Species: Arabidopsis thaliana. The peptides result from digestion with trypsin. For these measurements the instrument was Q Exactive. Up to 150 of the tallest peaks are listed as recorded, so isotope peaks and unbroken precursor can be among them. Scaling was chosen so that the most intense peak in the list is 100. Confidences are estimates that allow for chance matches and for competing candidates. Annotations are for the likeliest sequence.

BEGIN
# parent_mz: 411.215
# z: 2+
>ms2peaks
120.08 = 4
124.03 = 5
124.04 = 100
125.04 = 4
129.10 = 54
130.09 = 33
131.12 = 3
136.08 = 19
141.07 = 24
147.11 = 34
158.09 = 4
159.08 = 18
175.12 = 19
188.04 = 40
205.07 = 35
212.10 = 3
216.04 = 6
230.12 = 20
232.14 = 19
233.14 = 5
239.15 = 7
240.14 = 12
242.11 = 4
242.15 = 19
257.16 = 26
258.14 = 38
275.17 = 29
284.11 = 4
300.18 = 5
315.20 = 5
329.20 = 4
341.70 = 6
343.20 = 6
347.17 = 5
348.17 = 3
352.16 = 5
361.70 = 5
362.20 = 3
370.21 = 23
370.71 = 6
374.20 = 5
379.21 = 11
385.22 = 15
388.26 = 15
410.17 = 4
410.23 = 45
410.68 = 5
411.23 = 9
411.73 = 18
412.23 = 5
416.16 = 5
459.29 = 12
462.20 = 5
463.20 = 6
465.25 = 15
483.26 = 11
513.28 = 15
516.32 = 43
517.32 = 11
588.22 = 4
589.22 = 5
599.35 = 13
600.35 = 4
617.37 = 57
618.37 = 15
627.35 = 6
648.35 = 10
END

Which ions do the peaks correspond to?
147.11 y1 +K | 275.17 y2 +Q | 388.26 y3 +I | 459.29 y4 +A | 516.32 y5 +G | 617.37 y6 +T | 205.07 b2 +GM[Oxidation] | 129.10 y1-H2O | 130.09 y1-NH3 | 257.16 y2-H2O | 258.14 y2-NH3 | 599.35 y6-H2O | 300.18 y6-H2O++ | 141.07 b2-CH4SO | 242.11 b3-CH4SO | 416.16 b5-H2O | 483.26 b6-CH4SO | 379.21 precursor-CH4SO++ | 212.10 internal-TGA-H2O | 230.12 internal-TGA | 242.15 internal-GAI | 343.20 internal-TGAI | 370.21 internal-GAIQ | 517.32 y5 isotope | 618.37 y6 isotope

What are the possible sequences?
1. GM[Oxidation]TGAIQK: 0.99

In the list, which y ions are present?
y1, y2, y3, y4, y5 and y6.

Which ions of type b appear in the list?
b2.